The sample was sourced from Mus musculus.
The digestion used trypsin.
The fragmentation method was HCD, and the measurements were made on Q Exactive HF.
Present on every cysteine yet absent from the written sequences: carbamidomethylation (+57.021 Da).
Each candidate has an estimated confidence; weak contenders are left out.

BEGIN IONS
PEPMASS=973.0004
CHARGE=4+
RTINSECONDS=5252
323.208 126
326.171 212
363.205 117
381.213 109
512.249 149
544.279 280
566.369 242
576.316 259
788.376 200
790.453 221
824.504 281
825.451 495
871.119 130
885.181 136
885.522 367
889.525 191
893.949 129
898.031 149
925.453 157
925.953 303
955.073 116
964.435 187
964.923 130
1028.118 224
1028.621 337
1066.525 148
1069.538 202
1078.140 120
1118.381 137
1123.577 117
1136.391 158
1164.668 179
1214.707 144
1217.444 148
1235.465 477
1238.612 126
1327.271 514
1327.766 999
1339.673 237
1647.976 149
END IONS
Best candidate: CGCKPCICTVPEVSSVFIFPPKPKDVLTITLTPK
Est. probability: 0.50
Measured neutral mass: 3887.972 Da
Assigned peaks: int. PPK (323.21); int. VPE (326.17); y15 2+ (824.50); y24 3+ (885.18); y24 3+ 13C (885.52); y16-NH3 2+ (889.53); y16 2+ (898.03); y18 2+ (1028.12); y18 2+ 13C (1028.62); y21 2+ (1164.67); y24 2+ (1327.27); y24 2+ 13C (1327.77); y15 (1647.98)